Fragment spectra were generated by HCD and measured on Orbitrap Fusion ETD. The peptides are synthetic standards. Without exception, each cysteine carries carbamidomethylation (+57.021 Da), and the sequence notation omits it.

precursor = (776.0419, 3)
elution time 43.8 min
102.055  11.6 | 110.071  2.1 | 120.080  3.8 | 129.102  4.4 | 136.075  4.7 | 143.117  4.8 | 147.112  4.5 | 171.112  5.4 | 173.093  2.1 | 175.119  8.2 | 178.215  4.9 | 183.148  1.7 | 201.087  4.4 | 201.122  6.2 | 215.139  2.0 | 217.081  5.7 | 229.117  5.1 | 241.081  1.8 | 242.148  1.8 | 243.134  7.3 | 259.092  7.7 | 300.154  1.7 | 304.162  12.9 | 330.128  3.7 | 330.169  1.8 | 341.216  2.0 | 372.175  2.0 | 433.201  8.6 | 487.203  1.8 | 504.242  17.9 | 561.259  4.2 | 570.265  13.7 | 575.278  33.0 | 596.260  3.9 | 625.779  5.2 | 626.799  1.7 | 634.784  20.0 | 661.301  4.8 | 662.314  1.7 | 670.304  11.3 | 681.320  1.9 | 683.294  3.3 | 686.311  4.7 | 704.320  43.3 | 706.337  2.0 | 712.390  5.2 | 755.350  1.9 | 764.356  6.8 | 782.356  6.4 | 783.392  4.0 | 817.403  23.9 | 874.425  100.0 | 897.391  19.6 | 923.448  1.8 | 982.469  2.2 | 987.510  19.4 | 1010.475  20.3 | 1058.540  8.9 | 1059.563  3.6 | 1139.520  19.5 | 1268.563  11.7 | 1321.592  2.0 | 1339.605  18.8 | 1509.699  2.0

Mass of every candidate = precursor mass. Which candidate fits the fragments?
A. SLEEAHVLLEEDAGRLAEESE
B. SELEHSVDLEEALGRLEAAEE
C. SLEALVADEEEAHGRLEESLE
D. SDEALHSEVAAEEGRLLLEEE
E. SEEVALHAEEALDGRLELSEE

Answer: B
Matches (b and y ions) = 2 for A, 20 for B, 3 for C, 0 for D and 1 for E.

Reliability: confident
Identified fragments: 661.301 -> y6, 817.403 -> y7, 874.425 -> y8, 987.510 -> y9, 1058.540 -> y10, 217.081 -> b2, 330.169 -> b3, 596.260 -> b5, 683.294 -> b6, 782.356 -> b7, 897.391 -> b8, 1010.475 -> b9, 1139.520 -> b10, 570.265 -> b10(2+), 1268.563 -> b11, 634.784 -> b11(2+), 1339.605 -> b12, 670.304 -> b12(2+), 1509.699 -> b14, 755.350 -> b14(2+), 259.092 -> y2-H2O, 330.128 -> y3-H2O, 764.356 -> b7-H2O, 561.259 -> b10-H2O(2+), 625.779 -> b11-H2O(2+), 1321.592 -> b12-H2O, 982.469 -> a9, 143.117 -> int LG-CO, 171.112 -> int LG, 173.093 -> int EA-CO, 201.087 -> int EA, 201.122 -> int DL-CO, 215.139 -> int EL-CO, 229.117 -> int DL, 242.148 -> int ALG, 243.134 -> int EL, 372.175 -> int ELE, 487.203 -> int DLEE, 102.055 -> E immonium, 110.071 -> H immonium, 662.314 -> y6+i